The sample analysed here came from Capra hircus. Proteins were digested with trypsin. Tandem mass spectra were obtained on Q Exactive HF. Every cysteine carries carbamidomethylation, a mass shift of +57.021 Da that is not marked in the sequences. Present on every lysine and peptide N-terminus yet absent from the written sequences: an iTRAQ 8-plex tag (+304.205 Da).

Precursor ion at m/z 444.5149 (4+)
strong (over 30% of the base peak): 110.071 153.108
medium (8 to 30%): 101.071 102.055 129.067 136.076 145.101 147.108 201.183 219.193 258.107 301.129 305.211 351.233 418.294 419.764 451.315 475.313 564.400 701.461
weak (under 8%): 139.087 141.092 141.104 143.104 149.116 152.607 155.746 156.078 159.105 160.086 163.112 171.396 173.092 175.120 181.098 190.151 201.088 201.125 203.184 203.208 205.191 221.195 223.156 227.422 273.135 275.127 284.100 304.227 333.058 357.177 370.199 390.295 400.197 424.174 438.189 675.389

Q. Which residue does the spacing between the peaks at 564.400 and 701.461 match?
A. Taking the difference yields 137.061, in agreement with histidine (H), residue mass 137.059.

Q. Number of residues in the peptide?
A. Number of residues: 10.

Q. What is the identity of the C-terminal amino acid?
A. It is lysine (K).

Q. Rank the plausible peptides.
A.
- IGAEVYHHLK (confident, 99%)

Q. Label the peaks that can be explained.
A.
102.055 → imm E
110.071 → imm H
136.076 → imm Y
258.107 → internal-GAE
305.211 → tag ion
351.233 → y3++
357.177 → internal-GAEV
390.295 → a1+
400.197 → internal-VYH
418.294 → b1+
419.764 → y4++
438.189 → internal-YHH
451.315 → y1+
475.313 → b2+
564.400 → y2+
675.389 → b4+
701.461 → y3+